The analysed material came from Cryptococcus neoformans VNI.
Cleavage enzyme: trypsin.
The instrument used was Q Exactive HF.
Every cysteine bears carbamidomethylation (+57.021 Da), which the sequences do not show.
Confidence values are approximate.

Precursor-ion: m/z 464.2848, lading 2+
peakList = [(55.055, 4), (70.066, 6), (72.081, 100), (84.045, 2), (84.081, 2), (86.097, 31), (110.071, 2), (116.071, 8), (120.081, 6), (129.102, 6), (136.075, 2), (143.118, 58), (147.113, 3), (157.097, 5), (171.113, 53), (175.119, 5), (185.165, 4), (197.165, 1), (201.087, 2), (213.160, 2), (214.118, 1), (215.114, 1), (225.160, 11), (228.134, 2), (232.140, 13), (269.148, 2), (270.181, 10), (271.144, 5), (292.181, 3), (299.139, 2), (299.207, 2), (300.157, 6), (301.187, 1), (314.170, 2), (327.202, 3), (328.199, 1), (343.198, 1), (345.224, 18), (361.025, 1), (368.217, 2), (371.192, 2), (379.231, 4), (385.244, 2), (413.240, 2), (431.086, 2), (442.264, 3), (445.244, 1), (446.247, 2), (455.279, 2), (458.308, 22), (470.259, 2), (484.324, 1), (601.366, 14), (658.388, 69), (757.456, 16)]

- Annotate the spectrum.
  175.119 → y1
232.140 → y2
345.224 → y3
458.308 → y4
601.366 → y5
301.187 → y5^2
658.388 → y6
757.456 → y7
379.231 → y7^2
171.113 → b2
270.181 → b3
327.202 → b4
470.259 → b5
215.114 → y2-NH3
328.199 → y3-NH3
292.181 → y5-H2O^2
143.118 → a2
299.207 → a4
442.264 → a5
455.279 → precursor-H2O^2
129.102 → internal VG-CO
157.097 → internal VG
185.165 → internal LV-CO
201.087 → internal GE(+14.02)
213.160 → internal LV
300.157 → internal VGE(+14.02)
314.170 → internal GE(+14.02)I
413.240 → internal LVGE(+14.02)
72.081 → imm(V)
86.097 → imm(L/I)

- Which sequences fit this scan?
  GLVGE(+14.02)IIGR (good)